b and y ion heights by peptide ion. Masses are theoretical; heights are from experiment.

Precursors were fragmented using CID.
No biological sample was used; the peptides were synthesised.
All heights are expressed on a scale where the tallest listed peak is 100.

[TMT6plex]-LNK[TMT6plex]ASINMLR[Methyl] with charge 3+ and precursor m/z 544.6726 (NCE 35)
189.135 40 y1
302.219 10 y2
343.254 13 b1
374.213 3 y6^2
407.781 24 b3^2
433.259 6 y3
443.300 23 b4^2
457.297 10 b2
486.816 34 b5^2
547.302 1 y4
588.360 10 y8^2
600.379 71 b7^2
645.382 54 y9^2
660.386 7 y5
665.899 99 b8^2
722.442 100 b9^2
747.418 12 y6
818.455 11 y7
972.624 2 b5
1085.708 2 b6
1289.756 2 y9
1330.792 1 b8

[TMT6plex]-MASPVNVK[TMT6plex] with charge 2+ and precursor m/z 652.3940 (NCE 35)
361.211 40 b1
376.276 39 y1
393.258 1 y5^2
432.248 46 b2
475.344 19 y2
519.280 75 b3
589.387 32 y3
616.333 2 b4
688.456 8 y4
715.401 16 b5
785.508 100 y5
829.444 25 b6
872.540 49 y6
928.512 24 b7
943.577 51 y7

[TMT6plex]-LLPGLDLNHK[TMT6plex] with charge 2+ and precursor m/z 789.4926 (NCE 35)
343.254 36 b1
376.276 12 y1
428.248 8 y5^2
456.338 61 b2
513.335 14 y2
553.391 3 b3
561.827 15 y8^2
610.413 6 b4
618.369 13 y9^2
627.378 7 y3
723.497 8 b5
740.462 35 y4
838.524 27 b6
855.489 8 y5
951.608 3 b7
968.573 3 y6
1025.594 5 y7
1065.651 8 b8
1122.647 100 y8
1202.709 7 b9
1235.731 16 y9

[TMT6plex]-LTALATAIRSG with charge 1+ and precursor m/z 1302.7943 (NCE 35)
432.257 2 y4
444.302 22 b2
503.294 5 y5
515.339 58 b3
604.341 4 y6
628.423 93 b4
675.378 6 y7
699.460 100 b5
788.462 6 y8
800.508 85 b6
859.500 15 y9
871.545 87 b7
960.547 9 y10
984.629 88 b8
1140.730 59 b9
1227.762 30 b10

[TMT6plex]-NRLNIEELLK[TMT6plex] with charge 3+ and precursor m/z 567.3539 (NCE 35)
245.184 1 y2^2
250.661 5 b2^2
344.213 3 b1
364.224 14 b4^2
376.276 64 y1
420.766 7 b5^2
485.288 61 b6^2
487.310 1 y6^2
489.360 73 y2
500.314 2 b2
549.809 100 b7^2
602.444 49 y3
606.351 65 b8^2
613.398 3 b3
662.893 31 b9^2
678.924 4 y9^2
727.441 8 b4
731.486 43 y4
840.525 2 b5
860.529 13 y5
969.568 5 b6
973.613 3 y6
1087.656 1 y7
1098.610 7 b7
1200.740 1 y8
1211.695 4 b8
1324.779 3 b9

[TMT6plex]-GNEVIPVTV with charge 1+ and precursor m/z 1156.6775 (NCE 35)
401.235 2 b2
530.277 25 b3
627.408 8 y6
629.346 45 b4
742.430 100 b5
839.482 4 b6
938.551 21 b7
1039.599 18 b8

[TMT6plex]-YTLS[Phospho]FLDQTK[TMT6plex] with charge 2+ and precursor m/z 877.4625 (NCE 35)
376.276 24 y1
393.234 13 b1
477.323 14 y2
490.784 3 y6^2
494.281 12 b2
605.382 100 y3
607.365 21 b3
630.826 1 y8^2
681.349 1 y9^2
720.409 22 y4
774.364 10 b4
833.493 27 y5
921.432 1 b5
980.561 41 y6
1034.516 10 b6
1147.560 10 y7
1149.543 36 b7
1260.644 2 y8
1277.602 4 b8
1361.692 7 y9
1378.649 2 b9

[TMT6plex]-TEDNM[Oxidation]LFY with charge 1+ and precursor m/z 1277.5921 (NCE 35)
460.260 8 b2
575.287 69 b3
689.330 26 b4
818.339 2 y6
836.366 22 b5
949.450 42 b6
1096.518 100 b7

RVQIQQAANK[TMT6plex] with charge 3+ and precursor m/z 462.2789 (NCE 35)
245.663 6 y2^2
281.182 9 y3^2
313.193 8 b5^2
316.700 6 y4^2
376.276 19 y1
377.222 25 b6^2
380.729 8 y5^2
384.235 19 b3
412.741 100 b7^2
444.759 28 y6^2
448.259 96 b8^2
490.319 69 y2
497.319 10 b4
501.301 4 y7^2
505.281 21 b9^2
561.356 31 y3
565.330 2 y8^2
614.864 2 y9^2
625.378 8 b5
632.393 6 y4
753.437 6 b6
760.451 1 y5
824.474 5 b7
895.511 2 b8

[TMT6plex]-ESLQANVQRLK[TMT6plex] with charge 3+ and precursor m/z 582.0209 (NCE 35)
323.234 3 y3^2
359.213 21 b1
376.276 52 y1
436.798 10 y5^2
446.245 14 b2
489.360 52 y2
493.819 7 y6^2
529.338 21 y7^2
559.329 28 b3
593.367 10 y8^2
628.351 76 b9^2
645.461 3 y3
649.909 24 y9^2
684.893 31 b10^2
687.387 34 b4
693.425 100 y10^2
758.425 79 b5
773.519 7 y4
872.588 28 y5
971.536 14 b7
986.631 3 y6
1057.668 3 y7

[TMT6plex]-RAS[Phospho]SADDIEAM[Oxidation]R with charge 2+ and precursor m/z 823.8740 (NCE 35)
322.154 2 y2
375.676 3 y6^2
386.271 13 b1
393.191 23 y3
433.190 1 y7^2
457.308 8 b2
522.234 9 y4
563.261 2 b8^2
595.723 4 y10^2
624.307 3 b3
627.782 4 b9^2
631.242 1 y11^2
635.318 91 y5
663.300 1 b10^2
711.339 3 b4
736.818 5 b11^2
750.345 100 y6
782.376 38 b5
865.372 6 y7
897.403 83 b6
936.409 8 y8
1012.430 74 b7
1023.441 25 y9
1125.514 8 b8
1190.439 6 y10
1254.557 20 b9
1261.477 4 y11
1325.594 2 b10
1472.629 5 b11

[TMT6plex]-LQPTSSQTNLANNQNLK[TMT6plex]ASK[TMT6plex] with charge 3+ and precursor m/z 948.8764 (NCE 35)
343.254 16 b1
376.276 14 y1
446.305 3 y4^2
463.308 9 y2
471.313 41 b2
502.847 8 y5^2
534.345 13 y3
559.869 7 y6^2
568.366 2 b3
623.898 10 y7^2
669.413 6 b4
680.919 64 y8^2
737.941 19 y9^2
756.445 7 b5
773.459 15 y10^2
830.001 10 y11^2
843.477 8 b6
887.023 19 y12^2
891.603 23 y4
937.547 13 y13^2
971.536 7 b7
1001.576 3 y14^2
1004.687 8 y5
1045.092 5 y15^2
1072.584 5 b8
1088.608 7 y16^2
1118.730 9 y6
1139.132 8 y17^2
1156.142 6 b17^2
1186.627 14 b9
1187.658 100 y18^2
1191.661 3 b18^2
1235.177 13 b19^2
1246.788 6 y7
1251.688 5 y19^2
1299.711 13 b10
1360.831 7 y8
1370.748 9 b11
1474.874 2 y9
1484.791 3 b12
1545.911 6 y10
1658.995 1 y11
1840.935 1 b15